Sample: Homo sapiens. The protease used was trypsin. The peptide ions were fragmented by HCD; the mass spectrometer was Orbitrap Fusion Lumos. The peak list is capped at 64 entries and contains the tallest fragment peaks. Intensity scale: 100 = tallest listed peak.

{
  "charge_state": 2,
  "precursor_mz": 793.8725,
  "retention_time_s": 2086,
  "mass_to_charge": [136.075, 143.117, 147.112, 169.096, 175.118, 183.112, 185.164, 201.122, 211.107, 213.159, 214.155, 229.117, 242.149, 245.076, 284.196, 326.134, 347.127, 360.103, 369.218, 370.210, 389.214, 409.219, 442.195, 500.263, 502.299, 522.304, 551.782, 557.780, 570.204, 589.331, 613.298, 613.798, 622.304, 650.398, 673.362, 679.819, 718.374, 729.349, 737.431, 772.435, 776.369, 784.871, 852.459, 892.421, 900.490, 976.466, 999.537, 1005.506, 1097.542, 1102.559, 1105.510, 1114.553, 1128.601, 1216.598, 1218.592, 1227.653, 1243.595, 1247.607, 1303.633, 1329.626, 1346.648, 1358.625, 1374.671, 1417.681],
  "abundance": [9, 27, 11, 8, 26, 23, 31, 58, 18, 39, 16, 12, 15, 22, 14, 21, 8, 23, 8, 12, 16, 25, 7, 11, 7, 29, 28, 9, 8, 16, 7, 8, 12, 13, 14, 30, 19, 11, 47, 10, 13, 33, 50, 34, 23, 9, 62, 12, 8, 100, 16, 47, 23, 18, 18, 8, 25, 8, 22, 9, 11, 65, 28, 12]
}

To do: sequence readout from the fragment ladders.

Charge 2+ and m/z 793.8725 put the neutral mass of the precursor at 1585.730 Da.

y fragments, read from the C-terminus, starting with one water and one proton (19.018):
y1 175.118: +156.100 = R
y3 409.219: +234.101 = a gap consistent with A + Y, or F + S, or H + P
y4 522.304: +113.085 = L/I
y5 650.398: +128.094 = K
y6 737.431: +87.033 = S
y7 852.459: +115.028 = D
y8 999.537: +147.078 = F
y9 1114.553: +115.016 = D
y10 1243.595: +129.042 = E
y11 1358.625: +115.030 = D
Intact peptide (MH+) less the final y ion: 228.11 = a gap consistent with D + L/I, or E + V, or M + P

Result: (228.11 Da)DEDFDSKL(234.101 Da)R, incomplete where a mass is shown. Each L may be isoleucine.

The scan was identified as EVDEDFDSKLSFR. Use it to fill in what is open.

228.11 = EV (calculated 228.111)
234.101 = SF (calculated 234.100)
The whole peptide comes to 1585.726 Da, against 1585.730 measured.

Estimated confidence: firm
Peak annotations: {"y1": 175.12, "y3": 409.22, "y4": 522.30, "y5": 650.40, "y6": 737.43, "y6(2+)": 369.22, "y7": 852.46, "y8": 999.54, "y8(2+)": 500.26, "y9": 1114.55, "y9(2+)": 557.78, "y10": 1243.60, "y10(2+)": 622.30, "y11": 1358.63, "y11(2+)": 679.82, "y12(2+)": 729.35, "b2": 229.12, "y10-18(2+)": 613.30, "b2-18": 211.11, "b3-18": 326.13, "b5-18": 570.20, "a2": 201.12, "parent-18(2+)": 784.87, "DE internal": 245.08, "DED internal": 360.10, "y10-18(2+)+i": 613.80}